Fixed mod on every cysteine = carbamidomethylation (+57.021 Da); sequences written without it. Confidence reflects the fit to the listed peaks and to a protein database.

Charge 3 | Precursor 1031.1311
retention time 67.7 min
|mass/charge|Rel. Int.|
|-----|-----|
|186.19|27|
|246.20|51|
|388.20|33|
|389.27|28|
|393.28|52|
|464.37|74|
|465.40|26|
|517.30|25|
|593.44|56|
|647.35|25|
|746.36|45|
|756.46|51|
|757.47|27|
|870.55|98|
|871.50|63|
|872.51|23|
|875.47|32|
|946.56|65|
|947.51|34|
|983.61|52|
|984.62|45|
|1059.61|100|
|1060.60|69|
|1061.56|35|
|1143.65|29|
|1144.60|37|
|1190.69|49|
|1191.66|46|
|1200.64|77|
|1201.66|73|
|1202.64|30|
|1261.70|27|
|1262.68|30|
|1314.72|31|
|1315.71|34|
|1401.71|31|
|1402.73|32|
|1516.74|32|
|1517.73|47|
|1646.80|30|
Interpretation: MKEEEVEALMAGQEDSNGCINYEAFVK
How sure: 99%
PTMs: only the fixed ones | Elemental formula: C130H203N33O48S3 | Error: +3.0 ppm | Bond coverage: 18 of 26 | Protein match: Myosin light chain 1/3, skeletal muscle isoform (MYL1, P05976) | Taxon: Homo sapiens | Stretches of unproven order: M1-E5, A8-L9, G12-E14, V26-K27
Peak annotations:
246.20 → y_2+
393.28 → y_3+
464.37 → y_4+
593.44 → y_5+
756.46 → y_6+
870.55 → y_7+
983.61 → y_8+
1143.65 → y_9+
1200.64 → y_10+
1314.72 → y_11+
1401.71 → y_12+
1516.74 → y_13+
647.35 → b_5+
746.36 → b_6+
875.47 → b_7+
1059.61 → b_9+
1190.69 → b_10+
1261.70 → b_11+
186.19 → b_3-H2O++
946.56 → b_17++ or b_8+
465.40 → y_4+ 13C
757.47 → y_6+ 13C
871.50 → y_7+ 13C
1060.60 → b_9+ 13C
1191.66 → b_10+ 13C
1201.66 → y_10+ 13C
1402.73 → y_12+ 13C

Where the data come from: The sample was obtained from Homo sapiens. Sample details: material: skeletal muscle biopsy; clinical group: healthy (no neuromuscular disorder); extract: whole tissue protein lysate, tryptic digest. Digested with trypsin. Instrument: Orbitrap Fusion Lumos, HCD. Fragment tolerance: 0.5 m/z.